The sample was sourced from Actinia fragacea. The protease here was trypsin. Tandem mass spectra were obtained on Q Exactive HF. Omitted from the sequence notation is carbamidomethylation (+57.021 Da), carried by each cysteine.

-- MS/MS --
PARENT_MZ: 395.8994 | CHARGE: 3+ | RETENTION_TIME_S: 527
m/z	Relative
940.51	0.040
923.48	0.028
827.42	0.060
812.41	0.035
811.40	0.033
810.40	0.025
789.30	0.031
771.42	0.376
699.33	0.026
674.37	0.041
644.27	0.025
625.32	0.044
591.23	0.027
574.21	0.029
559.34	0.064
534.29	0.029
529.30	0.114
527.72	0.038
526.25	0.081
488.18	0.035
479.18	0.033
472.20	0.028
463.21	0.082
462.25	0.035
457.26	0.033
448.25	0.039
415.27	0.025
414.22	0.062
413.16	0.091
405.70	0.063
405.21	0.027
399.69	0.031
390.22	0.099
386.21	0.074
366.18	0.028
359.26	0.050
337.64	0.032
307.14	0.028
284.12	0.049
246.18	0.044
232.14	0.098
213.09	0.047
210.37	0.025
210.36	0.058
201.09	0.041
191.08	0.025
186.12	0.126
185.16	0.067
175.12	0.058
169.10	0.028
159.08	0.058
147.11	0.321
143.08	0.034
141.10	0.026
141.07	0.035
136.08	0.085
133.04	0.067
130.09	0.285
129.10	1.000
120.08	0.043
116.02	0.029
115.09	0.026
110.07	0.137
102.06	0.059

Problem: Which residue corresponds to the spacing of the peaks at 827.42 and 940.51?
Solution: The gap amounts to 113.09; the matching residue is leucine or isoleucine (L/I) at residue mass 113.08.

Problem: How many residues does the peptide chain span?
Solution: 11 residues.

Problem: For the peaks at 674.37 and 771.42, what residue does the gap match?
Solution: The gap comes to 97.05. The residue that fits is proline (P), residue mass 97.05.

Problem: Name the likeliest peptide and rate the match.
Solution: KTGKPDAELVK
Estimated confidence: 98%
Also possible: none

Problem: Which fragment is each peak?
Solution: immonium E (102.06), y1-H2O (129.10), y1-NH3 (130.09), y1 (147.11), y2 (246.18), internal PDA (284.12), y3 (359.26), y7²⁺ (386.21), parent-NH3³⁺ (390.22), b8-H2O²⁺ (405.21), b8-NH3²⁺ (405.70), internal PDAE (413.16), b8²⁺ (414.22), b4 (415.27), b9-NH3²⁺ (462.25), internal PDAEL (526.25), y10²⁺ (529.30), y5 (559.34), internal PDAELV (625.32), y6 (674.37), y7 (771.42), b8-NH3 (810.40), b8 (827.42), b9-NH3 (923.48), b9 (940.51)

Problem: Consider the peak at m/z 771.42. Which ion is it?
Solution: The signal at m/z 771.42 corresponds to y7, namely the last 7 residues (PDAELVK), charge 1+.

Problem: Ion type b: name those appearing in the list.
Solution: b4, b8 and b9.